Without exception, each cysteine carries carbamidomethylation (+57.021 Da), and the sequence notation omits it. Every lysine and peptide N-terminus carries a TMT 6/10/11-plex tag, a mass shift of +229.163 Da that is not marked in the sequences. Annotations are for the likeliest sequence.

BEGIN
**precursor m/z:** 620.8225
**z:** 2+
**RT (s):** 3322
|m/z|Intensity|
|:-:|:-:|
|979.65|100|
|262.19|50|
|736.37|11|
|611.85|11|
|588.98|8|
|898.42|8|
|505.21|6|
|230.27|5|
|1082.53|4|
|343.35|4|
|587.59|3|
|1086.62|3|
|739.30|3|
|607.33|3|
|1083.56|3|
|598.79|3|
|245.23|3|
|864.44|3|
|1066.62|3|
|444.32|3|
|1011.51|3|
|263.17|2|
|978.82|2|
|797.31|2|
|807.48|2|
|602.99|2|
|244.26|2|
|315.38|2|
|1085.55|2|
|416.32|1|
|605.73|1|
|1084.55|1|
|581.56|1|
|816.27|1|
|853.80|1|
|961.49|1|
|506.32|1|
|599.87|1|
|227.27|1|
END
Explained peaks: 262.19 = y2, 505.21 = y4, 797.31 = y6, 898.42 = y7, 343.35 = b1, 444.32 = b2, 607.33 = b3, 736.37 = b4, 864.44 = b5, 979.65 = b6, 1066.62 = b7, 245.23 = y2-NH3, 611.85 = precursor-H2O^2, 506.32 = y4 M+1
Proposed peptide: LTYEQDSR
Est. probability: 99%
Close rivals: none
Precursor mass error: +0.5 ppm
Share of listed intensity explained: 78%
Bonds covered: 7 of 7
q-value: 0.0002
From protein: ATP-binding cassette sub-family D member 3 (PAPYR_2517, A0ABQ8UTL4)
Location: 253-260
Organism: Paratrimastix pyriformis
Order taken from the database: none

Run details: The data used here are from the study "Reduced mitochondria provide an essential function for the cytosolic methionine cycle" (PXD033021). Sample from Paratrimastix pyriformis. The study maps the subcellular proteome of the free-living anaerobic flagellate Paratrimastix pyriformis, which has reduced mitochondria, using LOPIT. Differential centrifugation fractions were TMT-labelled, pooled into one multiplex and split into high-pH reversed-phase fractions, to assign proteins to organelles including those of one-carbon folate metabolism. Recorded for this sample: material: cells; tmt channels: differential centrifugation subcellular fractions (LOPIT). Digestion protease: trypsin. Mass spectrometer: Orbitrap Fusion. Fragmentation method: CID. Expect fragment mass errors of up to 0.5 m/z.